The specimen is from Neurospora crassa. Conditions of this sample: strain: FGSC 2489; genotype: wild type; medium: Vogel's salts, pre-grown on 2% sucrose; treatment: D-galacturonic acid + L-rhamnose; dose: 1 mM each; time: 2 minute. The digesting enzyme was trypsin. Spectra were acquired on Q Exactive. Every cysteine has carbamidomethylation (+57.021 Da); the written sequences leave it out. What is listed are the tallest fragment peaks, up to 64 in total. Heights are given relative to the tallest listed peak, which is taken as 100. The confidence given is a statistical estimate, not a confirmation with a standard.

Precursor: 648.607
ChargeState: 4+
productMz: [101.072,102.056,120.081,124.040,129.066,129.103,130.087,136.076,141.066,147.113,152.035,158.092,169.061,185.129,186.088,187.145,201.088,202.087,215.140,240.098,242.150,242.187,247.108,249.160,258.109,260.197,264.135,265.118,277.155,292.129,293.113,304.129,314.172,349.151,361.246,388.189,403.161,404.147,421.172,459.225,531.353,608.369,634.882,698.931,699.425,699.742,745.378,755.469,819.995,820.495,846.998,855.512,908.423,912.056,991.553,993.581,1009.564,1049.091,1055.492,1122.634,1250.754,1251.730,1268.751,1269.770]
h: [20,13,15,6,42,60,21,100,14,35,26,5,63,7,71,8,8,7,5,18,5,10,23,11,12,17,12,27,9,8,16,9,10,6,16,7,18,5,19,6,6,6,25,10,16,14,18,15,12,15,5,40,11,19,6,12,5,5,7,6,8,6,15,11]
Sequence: GQYEQYLAELKPLREELGITLK
Confidence: 99%
Modifications: none
Elemental formula: C118H191N29O36
Bonds covered: 13 of 21
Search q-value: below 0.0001
From protein: Cytochrome c oxidase subunit 6, mitochondrial (cox-6, Q01359)
Organism: Neurospora crassa
Residues the ladder does not order: G1-Q2, E4-Q5, P12-L17, G18-I19
Interpreted peaks: 147.113 [y1], 260.197 [y2], 361.246 [y3], 531.353 [y5], 1268.751 [y11], 634.882 [y11 2+], 698.931 [y12 2+], 755.469 [y13 2+], 819.995 [y14 2+], 855.512 [y15 2+], 912.056 [y16 2+], 608.369 [y16 3+], 993.581 [y17 2+], 186.088 [b2], 349.151 [b3], 129.103 [y1-H2O], 130.087 [y1-NH3], 242.187 [y2-H2O], 1250.754 [y11-H2O], 1251.730 [y11-NH3], 846.998 [y15-NH3 2+], 169.061 [b2-NH3], 158.092 [a2], 185.129 [LA internal], 187.145 [IT-CO internal], 201.088 [AE internal], 215.140 [IT internal], 240.098 [EQ-H2O internal], 249.160 [YL-CO internal], 258.109 [EQ internal], 264.135 [QY-CO internal], 265.118 [YE-CO internal], 277.155 [YL internal], 292.129 [QY internal], 293.113 [YE internal], 314.172 [LAE internal], 403.161 [QYE-H2O internal], 421.172 [QYE internal], 101.072 [Q immonium], 102.056 [E immonium], 136.076 [Y immonium], 820.495 [y14 2+ isotope]